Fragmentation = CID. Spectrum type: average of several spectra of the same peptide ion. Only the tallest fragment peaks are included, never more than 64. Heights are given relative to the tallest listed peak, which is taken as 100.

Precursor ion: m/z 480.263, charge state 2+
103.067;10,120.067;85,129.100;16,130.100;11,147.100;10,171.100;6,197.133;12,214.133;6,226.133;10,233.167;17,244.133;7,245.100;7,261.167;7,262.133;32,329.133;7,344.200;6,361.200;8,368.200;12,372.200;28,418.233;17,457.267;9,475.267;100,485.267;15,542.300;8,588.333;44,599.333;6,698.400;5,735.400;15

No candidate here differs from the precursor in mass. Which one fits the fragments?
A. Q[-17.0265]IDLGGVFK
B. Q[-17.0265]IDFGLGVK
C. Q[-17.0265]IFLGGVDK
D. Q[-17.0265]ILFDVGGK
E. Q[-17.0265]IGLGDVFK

C
Matching b and y ions: 2 for A, 2 for B, 12 for C, 4 for D and 2 for E.

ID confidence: 99%
Peak annotations: 129.100 is y1-H2O; 197.133 is a2; 244.133 is y2-H2O; 262.133 is y2; 344.200 is a3; 361.200 is y3; 368.200 is y7 2+; 372.200 is b3; 418.233 is y4; 475.267 is y5; 485.267 is b4; 542.300 is b5; 588.333 is y6; 599.333 is b6; 698.400 is b7; 735.400 is y7